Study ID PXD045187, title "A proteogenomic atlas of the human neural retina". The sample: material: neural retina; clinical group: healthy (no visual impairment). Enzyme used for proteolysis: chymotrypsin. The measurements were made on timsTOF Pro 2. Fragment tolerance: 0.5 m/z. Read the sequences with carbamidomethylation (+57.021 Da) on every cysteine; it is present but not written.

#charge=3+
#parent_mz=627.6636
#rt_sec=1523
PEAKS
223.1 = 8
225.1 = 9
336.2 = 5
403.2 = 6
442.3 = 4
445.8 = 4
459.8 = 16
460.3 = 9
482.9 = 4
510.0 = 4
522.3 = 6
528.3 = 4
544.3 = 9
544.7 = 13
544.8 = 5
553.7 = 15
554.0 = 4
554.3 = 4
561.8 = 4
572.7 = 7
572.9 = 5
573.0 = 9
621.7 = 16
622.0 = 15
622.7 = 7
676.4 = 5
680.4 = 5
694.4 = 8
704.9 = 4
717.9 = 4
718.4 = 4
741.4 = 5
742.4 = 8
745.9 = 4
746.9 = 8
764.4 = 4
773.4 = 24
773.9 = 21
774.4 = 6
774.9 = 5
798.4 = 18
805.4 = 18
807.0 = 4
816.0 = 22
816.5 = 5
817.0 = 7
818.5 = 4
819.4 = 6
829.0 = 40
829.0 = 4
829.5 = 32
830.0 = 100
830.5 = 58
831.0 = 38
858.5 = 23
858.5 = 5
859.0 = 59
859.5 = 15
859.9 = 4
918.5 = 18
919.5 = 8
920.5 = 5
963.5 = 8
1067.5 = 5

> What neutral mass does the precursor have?
Result 1879.969 Da; calc: (m/z − 1.00728) × 3.

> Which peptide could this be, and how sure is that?
SHPRVVELPKTDEGLGF - 99%

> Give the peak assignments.
830.0	b15 2+
829.0	y15 2+
773.4	b14 2+
858.5	b16 2+
918.5	b8
805.4	b7
459.8	b8 2+
621.7	parent-H2O 3+
225.1	b2
223.1	y2
963.5	y9
919.5	b8 isotope
403.2	b7 2+
522.3	y5
676.4	b6
336.2	y3
680.4	b12 2+

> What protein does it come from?
Protein lin-7 homolog A (LIN7A, O14910), residues 104 to 120.